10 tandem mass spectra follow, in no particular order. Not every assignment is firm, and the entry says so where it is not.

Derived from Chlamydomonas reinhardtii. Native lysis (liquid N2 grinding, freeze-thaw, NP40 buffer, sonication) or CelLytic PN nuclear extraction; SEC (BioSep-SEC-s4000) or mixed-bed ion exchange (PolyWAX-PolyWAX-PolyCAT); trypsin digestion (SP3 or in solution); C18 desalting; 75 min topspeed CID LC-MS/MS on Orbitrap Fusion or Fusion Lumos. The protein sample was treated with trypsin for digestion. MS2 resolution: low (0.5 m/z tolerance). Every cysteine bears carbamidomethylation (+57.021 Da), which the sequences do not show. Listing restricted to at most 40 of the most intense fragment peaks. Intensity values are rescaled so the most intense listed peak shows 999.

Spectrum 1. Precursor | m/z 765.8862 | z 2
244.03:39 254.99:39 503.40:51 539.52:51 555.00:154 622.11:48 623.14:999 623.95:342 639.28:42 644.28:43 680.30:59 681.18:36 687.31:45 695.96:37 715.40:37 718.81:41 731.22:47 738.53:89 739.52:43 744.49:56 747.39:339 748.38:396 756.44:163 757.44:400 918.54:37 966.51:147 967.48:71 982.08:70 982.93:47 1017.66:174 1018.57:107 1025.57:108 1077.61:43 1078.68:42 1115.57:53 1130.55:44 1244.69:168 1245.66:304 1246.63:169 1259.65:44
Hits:
#1 RDETLANWEQLR: high, 90%
Modifications: none
Formula: C65H103N21O22
Calculated monoisotopic mass: 1529.7587 Da
Explained intensity: 5%
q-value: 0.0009
Observed mass: 1529.758 Da
Peak assignments: 244.03 (a2), 254.99 (b2-NH3), 731.22 (y5), 1115.57 (b9), 1130.55 (y9), 1259.65 (y10)

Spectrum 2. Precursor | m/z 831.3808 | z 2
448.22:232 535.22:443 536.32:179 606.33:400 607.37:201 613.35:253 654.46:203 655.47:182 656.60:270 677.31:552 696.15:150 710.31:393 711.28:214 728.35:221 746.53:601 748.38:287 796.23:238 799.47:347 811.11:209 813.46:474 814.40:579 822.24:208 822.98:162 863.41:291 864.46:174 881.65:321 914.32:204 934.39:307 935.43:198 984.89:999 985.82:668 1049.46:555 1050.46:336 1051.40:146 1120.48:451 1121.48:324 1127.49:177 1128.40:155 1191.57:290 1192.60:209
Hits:
#1 AVGGADAADADAAASSWR: very high, 99%
Modifications: none
Formula: C68H104N22O27
Calculated monoisotopic mass: 1660.7441 Da
Explained intensity: 64%
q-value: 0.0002
Observed mass: 1660.747 Da
Peak assignments: 448.22 (y3), 535.22 (y4), 536.32 (y4 isotope), 606.33 (y5), 607.37 (y5 isotope), 613.35 (b8), 677.31 (y6), 710.31 (b9-H2O), 711.28 (b9-H2O isotope), 728.35 (b9), 746.53 (y16++), 748.38 (y7), 799.47 (b10), 822.24 (prec-H2O++), 863.41 (y8), 864.46 (y8 isotope), 914.32 (b11), 934.39 (y9), 935.43 (y9 isotope), 1049.46 (y10), 1050.46 (y10 isotope), 1120.48 (y11), 1121.48 (y11 isotope), 1127.49 (b14), 1128.40 (b14 isotope), 1191.57 (y12), 1192.60 (y12 isotope)

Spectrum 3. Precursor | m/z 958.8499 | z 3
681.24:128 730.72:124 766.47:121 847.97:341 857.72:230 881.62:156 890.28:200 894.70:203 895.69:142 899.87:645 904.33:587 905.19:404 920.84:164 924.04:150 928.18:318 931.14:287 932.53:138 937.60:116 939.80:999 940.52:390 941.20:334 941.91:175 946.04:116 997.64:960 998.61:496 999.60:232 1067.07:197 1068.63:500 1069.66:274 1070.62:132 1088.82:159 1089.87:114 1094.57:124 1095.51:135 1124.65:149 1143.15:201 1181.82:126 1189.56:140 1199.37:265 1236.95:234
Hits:
#1 HTPELAQAVVDAGAVAYLAPLVINQDAK: high, 90%
Modifications: none
Formula: C129H208N34O40
Calculated monoisotopic mass: 2873.5287 Da
Explained intensity: 42%
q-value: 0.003
Observed mass: 2873.528 Da
Peak assignments: 681.24 (b14++), 730.72 (b15++), 857.72 (y17++), 904.33 (b18++), 939.80 (b19++), 997.64 (y9), 998.61 (y9 isotope), 1068.63 (y10), 1069.66 (y10 isotope), 1094.57 (b22++), 1181.82 (y11)

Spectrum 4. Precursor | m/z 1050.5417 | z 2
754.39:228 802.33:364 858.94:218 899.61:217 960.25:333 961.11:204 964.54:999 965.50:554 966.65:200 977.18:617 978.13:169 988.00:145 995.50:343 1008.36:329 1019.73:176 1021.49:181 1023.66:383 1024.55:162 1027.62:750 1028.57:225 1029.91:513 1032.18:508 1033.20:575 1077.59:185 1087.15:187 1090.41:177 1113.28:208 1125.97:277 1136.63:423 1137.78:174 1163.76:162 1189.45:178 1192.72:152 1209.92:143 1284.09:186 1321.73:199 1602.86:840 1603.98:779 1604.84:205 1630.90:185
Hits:
#1 ELAALPLAEDIPIAFNSCR: high, 90%
Modifications: only the fixed ones
Formula: C93H150N24O29S
Calculated monoisotopic mass: 2099.0721 Da
Explained intensity: 42%
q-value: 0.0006
Observed mass: 2099.069 Da
Peak assignments: 754.39 (y6), 802.33 (y14++), 964.54 (y8), 965.50 (y8 isotope), 1023.66 (b10), 1024.55 (b10 isotope), 1077.59 (y9), 1136.63 (b11), 1137.78 (b11 isotope), 1192.72 (y10), 1321.73 (y11), 1602.86 (y14), 1603.98 (y14 isotope)

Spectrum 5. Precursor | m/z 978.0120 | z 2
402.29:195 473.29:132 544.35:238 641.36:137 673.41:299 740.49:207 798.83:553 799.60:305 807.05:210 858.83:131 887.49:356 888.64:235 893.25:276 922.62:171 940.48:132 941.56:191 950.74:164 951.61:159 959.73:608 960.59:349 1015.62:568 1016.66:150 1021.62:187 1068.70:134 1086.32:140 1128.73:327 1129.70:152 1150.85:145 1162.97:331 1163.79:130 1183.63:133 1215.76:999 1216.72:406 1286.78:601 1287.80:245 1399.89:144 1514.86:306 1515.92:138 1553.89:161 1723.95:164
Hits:
#1 VAGGGVDLASLQDVEAAGIGR: very high, 99%
Modifications: none
Formula: C82H139N25O30
Calculated monoisotopic mass: 1954.0120 Da
Explained intensity: 66%
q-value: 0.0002
Observed mass: 1954.009 Da
Peak assignments: 402.29 (y4), 473.29 (y5), 544.35 (y6), 641.36 (a8), 673.41 (y7), 740.49 (b9), 887.49 (y9), 888.64 (y9 isotope), 893.25 (y19++), 922.62 (b11-H2O), 940.48 (b11), 1015.62 (y10), 1016.66 (y10 isotope), 1068.70 (b12), 1128.73 (y11), 1129.70 (y11 isotope), 1183.63 (b13), 1215.76 (y12), 1216.72 (y12 isotope), 1286.78 (y13), 1287.80 (y13 isotope), 1399.89 (y14), 1514.86 (y15), 1515.92 (y15 isotope), 1553.89 (b17), 1723.95 (b19)

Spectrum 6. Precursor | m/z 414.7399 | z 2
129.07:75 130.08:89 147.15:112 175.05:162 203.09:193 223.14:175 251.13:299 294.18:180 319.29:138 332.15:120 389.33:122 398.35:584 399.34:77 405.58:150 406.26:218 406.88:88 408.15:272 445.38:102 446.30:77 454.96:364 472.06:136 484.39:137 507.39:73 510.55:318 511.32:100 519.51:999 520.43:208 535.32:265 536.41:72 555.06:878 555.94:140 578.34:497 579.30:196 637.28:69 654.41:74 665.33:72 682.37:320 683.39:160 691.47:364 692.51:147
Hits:
#1 HLNGLFK: very high, 99%
Modifications: none
Formula: C39H61N11O9
Calculated monoisotopic mass: 827.4654 Da
Explained intensity: 37%
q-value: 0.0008
Observed mass: 827.465 Da
Peak assignments: 129.07 (y1-H2O), 130.08 (y1-NH3), 147.15 (y1), 223.14 (a2), 251.13 (b2), 294.18 (y2), 389.33 (y3-H2O), 507.39 (a5), 535.32 (b5), 536.41 (b5 isotope), 578.34 (y5), 579.30 (y5 isotope), 654.41 (a6), 665.33 (b6-NH3), 682.37 (b6), 683.39 (b6 isotope), 691.47 (y6), 692.51 (y6 isotope)

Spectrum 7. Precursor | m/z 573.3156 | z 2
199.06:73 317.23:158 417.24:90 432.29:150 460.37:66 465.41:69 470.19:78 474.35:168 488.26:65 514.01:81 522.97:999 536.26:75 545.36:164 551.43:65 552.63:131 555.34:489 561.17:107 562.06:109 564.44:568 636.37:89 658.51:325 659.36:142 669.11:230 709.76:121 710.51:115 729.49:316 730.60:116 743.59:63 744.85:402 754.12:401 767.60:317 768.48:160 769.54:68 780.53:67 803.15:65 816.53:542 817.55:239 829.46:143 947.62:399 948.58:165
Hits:
#1 TPMSALLDGLK: very high, 99%
Modifications: none
Formula: C50H88N12O16S
Calculated monoisotopic mass: 1144.6162 Da
Explained intensity: 62%
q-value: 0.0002
Observed mass: 1144.617 Da
Peak assignments: 199.06 (b2), 317.23 (y3), 417.24 (b4), 432.29 (y4), 460.37 (a5), 465.41 (y9-H2O++), 470.19 (b5-H2O), 474.35 (y9++), 488.26 (b5), 514.01 (y10-H2O++), 522.97 (y10++), 545.36 (y5), 564.44 (prec-H2O++), 658.51 (y6), 659.36 (y6 isotope), 729.49 (y7), 730.60 (y7 isotope), 816.53 (y8), 817.55 (y8 isotope), 829.46 (b8), 947.62 (y9), 948.58 (y9 isotope)

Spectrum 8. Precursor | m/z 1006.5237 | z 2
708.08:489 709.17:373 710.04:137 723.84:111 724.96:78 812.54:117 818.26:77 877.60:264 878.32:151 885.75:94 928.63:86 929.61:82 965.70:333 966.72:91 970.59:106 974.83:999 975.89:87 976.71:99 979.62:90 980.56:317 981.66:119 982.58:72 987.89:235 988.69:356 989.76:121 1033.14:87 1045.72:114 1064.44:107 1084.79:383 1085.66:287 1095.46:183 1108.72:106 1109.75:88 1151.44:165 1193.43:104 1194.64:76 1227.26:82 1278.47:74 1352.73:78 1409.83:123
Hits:
#1 ELFGGVSTLKPLESYM(ox)PK: low, 60%
Observed mass: 2011.033 Da
Peak assignments: 885.75 (y16++), 980.56 (y8), 981.66 (y8 isotope), 1108.72 (y9), 1109.75 (y9 isotope), 1409.83 (y12)

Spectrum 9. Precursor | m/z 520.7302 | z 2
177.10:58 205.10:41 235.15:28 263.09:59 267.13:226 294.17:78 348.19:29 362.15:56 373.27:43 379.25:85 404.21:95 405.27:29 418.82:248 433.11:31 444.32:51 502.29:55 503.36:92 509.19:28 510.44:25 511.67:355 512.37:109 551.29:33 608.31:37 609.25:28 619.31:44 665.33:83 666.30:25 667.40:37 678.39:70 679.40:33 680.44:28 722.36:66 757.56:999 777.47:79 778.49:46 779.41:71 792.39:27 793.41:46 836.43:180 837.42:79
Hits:
#1 GFGGGGGFGGDR: very high, 99%
Modifications: none
Formula: C44H61N15O15
Calculated monoisotopic mass: 1039.4472 Da
Explained intensity: 38%
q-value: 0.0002
Observed mass: 1039.446 Da
Peak assignments: 177.10 (a2), 205.10 (b2), 348.19 (a5), 404.21 (y4), 418.82 (y10++), 433.11 (b6), 511.67 (prec-H2O++), 551.29 (y5), 608.31 (y6), 619.31 (b8-H2O), 665.33 (y7), 722.36 (y8), 779.41 (y9), 836.43 (y10), 837.42 (y10 isotope)

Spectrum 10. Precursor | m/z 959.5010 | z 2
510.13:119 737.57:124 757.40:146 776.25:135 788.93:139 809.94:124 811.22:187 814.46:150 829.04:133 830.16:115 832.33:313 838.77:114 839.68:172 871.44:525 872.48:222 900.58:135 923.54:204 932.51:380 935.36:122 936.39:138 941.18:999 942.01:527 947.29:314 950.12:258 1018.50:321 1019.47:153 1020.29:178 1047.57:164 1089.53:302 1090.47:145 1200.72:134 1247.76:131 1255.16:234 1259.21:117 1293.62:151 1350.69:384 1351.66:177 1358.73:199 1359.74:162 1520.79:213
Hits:
#1 GLAGVGLGGFAFGGGPAASAAGR: high, 90%
Modifications: none
Formula: C85H132N26O25
Calculated monoisotopic mass: 1916.9857 Da
Explained intensity: 38%
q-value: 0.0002
Observed mass: 1916.987 Da
Peak assignments: 757.40 (y9), 814.46 (y10), 871.44 (y11), 872.48 (y11 isotope), 900.58 (b11), 1018.50 (y12), 1019.47 (y12 isotope), 1047.57 (b12), 1089.53 (y13), 1090.47 (y13 isotope), 1293.62 (y15), 1350.69 (y16), 1351.66 (y16 isotope), 1358.73 (a17), 1520.79 (y18)